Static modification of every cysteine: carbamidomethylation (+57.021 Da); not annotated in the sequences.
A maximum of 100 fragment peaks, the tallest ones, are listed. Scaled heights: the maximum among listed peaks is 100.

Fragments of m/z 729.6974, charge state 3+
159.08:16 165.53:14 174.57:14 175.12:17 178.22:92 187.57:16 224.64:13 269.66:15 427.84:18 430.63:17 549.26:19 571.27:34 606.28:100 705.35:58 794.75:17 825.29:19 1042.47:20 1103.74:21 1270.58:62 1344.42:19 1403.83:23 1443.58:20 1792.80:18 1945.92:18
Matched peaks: int AS at 159.08 | y1 at 175.12 | y5 at 549.26 | y6 at 606.28 | y7 at 705.35 | b11 at 1042.47 | b13 at 1270.58
Potential peptides:
1) LPDGASASIDDVEVIVGSATDR 0.90
Modifications: none
Chemical formula: C91H151N25O37
Monoisotopic mass: 2186.0703 Da
Precursor error: +0.0 ppm
Backbone bonds with an ion: 6 of 21
Taxon: Mycolicibacterium smegmatis
Observed mass: 2186.070 Da

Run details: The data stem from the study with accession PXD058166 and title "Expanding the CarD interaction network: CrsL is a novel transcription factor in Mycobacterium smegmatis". Material from Mycolicibacterium smegmatis was analysed. Conditions of this sample: material: cells; genotype: wild type (untagged); time: stationary phase (24 h); medium: Middlebrook 7H9 with 0.2% glycerol and 0.05% Tween 80; extract: anti-FLAG immunoprecipitation eluate. Enzymatic digestion was performed using trypsin. Spectra were recorded on Orbitrap Fusion Lumos using HCD fragmentation.